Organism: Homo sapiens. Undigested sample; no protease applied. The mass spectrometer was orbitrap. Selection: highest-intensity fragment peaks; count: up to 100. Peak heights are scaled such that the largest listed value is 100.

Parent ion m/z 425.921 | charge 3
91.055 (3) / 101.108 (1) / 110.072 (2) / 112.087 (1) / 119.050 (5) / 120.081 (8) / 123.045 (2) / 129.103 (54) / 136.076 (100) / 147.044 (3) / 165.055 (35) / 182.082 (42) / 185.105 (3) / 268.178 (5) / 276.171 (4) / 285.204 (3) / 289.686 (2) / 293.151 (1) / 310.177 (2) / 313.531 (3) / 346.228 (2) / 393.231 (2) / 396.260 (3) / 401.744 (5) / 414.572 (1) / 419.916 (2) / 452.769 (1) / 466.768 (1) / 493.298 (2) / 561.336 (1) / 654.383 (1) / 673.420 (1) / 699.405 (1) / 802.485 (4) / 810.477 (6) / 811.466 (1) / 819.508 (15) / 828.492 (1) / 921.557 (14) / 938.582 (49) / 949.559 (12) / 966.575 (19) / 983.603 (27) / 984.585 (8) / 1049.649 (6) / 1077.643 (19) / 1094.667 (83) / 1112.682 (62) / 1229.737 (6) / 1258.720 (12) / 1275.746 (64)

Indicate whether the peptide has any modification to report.
Nope.

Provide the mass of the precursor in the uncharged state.
1274.741 Da; that is (m/z − 1.00728) times 3.

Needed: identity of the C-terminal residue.
Tyrosine, i.e. Y.

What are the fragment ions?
[(182.082, "y1"), (310.177, "y2"), (285.204, "b2"), (289.686, "b4++"), (346.228, "b5++"), (819.508, "b6"), (966.575, "b7"), (1094.667, "b8"), (268.178, "b2-NH3"), (561.336, "b4-NH3"), (802.485, "b6-NH3"), (401.744, "b6-NH3++"), (949.559, "b7-NH3"), (1077.643, "b8-NH3"), (101.108, "a1"), (938.582, "a7"), (419.916, "parent-H2O+++"), (1275.746, "parent"), (276.171, "internal-FK"), (110.072, "immonium H"), (112.087, "immonium R-NH3"), (120.081, "immonium F"), (136.076, "immonium Y")]

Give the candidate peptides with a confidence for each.
KRHRIQFKY
How sure: confident, 99%

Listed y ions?
y1 and y2.

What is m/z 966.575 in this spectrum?
The peak at m/z 966.575 is b7: the first 7 residues (KRHRIQF), charge 1+.